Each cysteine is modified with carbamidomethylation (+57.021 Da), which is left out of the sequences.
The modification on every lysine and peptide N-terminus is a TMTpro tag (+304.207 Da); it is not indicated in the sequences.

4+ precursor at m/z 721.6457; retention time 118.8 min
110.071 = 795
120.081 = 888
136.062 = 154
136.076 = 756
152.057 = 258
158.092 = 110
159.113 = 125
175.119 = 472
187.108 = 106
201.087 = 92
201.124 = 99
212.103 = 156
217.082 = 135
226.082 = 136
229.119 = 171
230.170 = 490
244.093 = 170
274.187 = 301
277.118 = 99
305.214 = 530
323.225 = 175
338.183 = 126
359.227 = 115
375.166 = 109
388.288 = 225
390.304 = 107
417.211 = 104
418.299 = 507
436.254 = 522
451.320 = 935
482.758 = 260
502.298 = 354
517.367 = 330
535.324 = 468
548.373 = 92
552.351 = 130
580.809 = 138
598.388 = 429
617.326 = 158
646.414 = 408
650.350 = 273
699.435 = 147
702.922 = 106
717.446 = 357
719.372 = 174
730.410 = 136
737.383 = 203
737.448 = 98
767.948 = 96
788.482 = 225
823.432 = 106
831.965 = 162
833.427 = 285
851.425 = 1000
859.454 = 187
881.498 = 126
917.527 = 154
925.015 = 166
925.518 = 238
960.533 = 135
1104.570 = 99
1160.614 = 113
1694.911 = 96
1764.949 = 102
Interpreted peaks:
851.43	b5
305.21	whole tag
436.25	b1
175.12	y1
535.32	b2
502.30	y4
274.19	y2
650.35	b3
925.52	y13^2 iso1
737.38	b4
859.45	y7
719.37	b4-H2O
925.02	y13^2
831.97	y11^2
617.33	y5
730.41	y6
960.53	y14^2
881.50	y12^2
158.09	y1-NH3
702.92	y9^2
823.43	a5
1104.57	b8-H2O
Top hit: MVN[Deamidated]SNLASVEELKEIDVEVR [99%]
Mods: deamidation on N3 | Chemical formula: C112[13C]14H213N27[15N]4O42S | Mass error: -0.7 ppm | Backbone bonds with an ion: 16 of 19 | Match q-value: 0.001 | Neutral mass: 2882.554 Da

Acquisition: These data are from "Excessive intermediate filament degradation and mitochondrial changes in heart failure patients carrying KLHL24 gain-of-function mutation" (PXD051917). Sample organism: Homo sapiens. Peptides were produced with trypsin as the protease. Measured on Orbitrap Exploris 480 (HCD).